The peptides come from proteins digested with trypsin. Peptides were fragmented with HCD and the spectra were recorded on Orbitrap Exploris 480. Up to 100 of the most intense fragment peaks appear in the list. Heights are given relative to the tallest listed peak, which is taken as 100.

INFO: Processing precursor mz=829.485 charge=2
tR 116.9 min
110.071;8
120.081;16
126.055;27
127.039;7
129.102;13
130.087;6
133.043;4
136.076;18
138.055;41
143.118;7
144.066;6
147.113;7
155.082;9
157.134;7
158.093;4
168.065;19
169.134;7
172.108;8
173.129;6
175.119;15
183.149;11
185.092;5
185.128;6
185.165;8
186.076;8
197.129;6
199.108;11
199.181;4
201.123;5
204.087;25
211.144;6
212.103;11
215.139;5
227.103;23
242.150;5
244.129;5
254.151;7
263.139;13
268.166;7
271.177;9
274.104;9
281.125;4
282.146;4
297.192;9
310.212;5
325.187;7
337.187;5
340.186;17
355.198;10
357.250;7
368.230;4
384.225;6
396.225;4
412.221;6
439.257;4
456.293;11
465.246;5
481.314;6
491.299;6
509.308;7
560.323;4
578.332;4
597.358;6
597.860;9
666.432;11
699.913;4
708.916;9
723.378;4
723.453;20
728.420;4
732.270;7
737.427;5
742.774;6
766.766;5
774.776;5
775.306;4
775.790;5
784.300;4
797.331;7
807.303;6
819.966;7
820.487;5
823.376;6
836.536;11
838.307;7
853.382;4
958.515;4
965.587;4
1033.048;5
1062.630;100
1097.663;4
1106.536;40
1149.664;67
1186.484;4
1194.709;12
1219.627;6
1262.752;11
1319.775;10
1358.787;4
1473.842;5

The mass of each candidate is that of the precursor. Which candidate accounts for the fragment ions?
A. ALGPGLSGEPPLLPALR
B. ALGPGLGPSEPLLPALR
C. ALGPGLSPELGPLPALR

Final answer: C, ALGPGLSPELGPLPALR. Tally of matched b and y ions: 13 for A, 12 for B and 17 for C.

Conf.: 0.99
Explained peaks: {"y1 +R": 175.119, "y4 +PAL": 456.293, "y6 +PL": 666.432, "y7 +G": 723.453, "y8 +L": 836.536, "y9 +E": 965.587, "y10 +P": 1062.630, "y11 +S": 1149.664, "y12 +L": 1262.752, "y13 +G": 1319.775, "y14 2+ +P": 708.916, "y15 +G": 1473.842, "y15 2+": 737.427, "b2 +AL": 185.128, "b3 +G": 242.150, "b5 +PG": 396.225, "b6 +L": 509.308, "y1-NH3": 158.093, "y2-NH3": 271.177, "y14-H2O 2+": 699.913, "y15-H2O 2+": 728.420, "b6-H2O": 491.299, "b7-H2O": 578.332, "a2": 157.134, "a5": 368.230, "a6": 481.314, "parent-H2O 2+": 820.487, "internal GPG": 212.103, "internal LGP": 268.166, "internal LGPG": 325.187, "internal PEL": 340.186, "internal PGLS": 355.198}